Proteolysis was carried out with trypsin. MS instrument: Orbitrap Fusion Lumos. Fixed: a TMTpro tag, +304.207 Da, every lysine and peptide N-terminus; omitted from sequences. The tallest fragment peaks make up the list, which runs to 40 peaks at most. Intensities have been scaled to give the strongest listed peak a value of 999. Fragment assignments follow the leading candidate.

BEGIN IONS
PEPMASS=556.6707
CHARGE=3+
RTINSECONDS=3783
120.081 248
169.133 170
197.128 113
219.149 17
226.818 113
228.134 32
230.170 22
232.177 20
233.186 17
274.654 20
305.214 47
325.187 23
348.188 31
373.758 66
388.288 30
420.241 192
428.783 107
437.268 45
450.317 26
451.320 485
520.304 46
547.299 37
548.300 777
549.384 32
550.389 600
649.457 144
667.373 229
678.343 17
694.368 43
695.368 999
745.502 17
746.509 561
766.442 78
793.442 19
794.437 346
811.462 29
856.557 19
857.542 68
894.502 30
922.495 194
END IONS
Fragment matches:
ion	m/z
b3	695.37
b2	548.30
y2	550.39
y4	746.51
y1	451.32
b4	794.44
imm. F	120.08
a3	667.37
b5	922.50
b1	420.24
int(PV-CO)	169.13
y3	649.46
int(PV)	197.13
a4	766.44
y5-NH3	857.54
y4(2+)	373.76
tag ion	305.21
a2	520.30
int(VQ)	228.13
a5	894.50
int(VQP)	325.19
b3-NH3	678.34
Possible peptides:
* DQFVQPVVK: very high
PTMs: only the fixed ones | Molecular formula: C65[13C]14H128N14[15N]4O20 | Calculated monoisotopic mass: 1666.9903 Da | Error: -0.0 ppm | Explained intensity: 89% | Cleavages seen: 8 of 8 | Residues the ladder does not order: none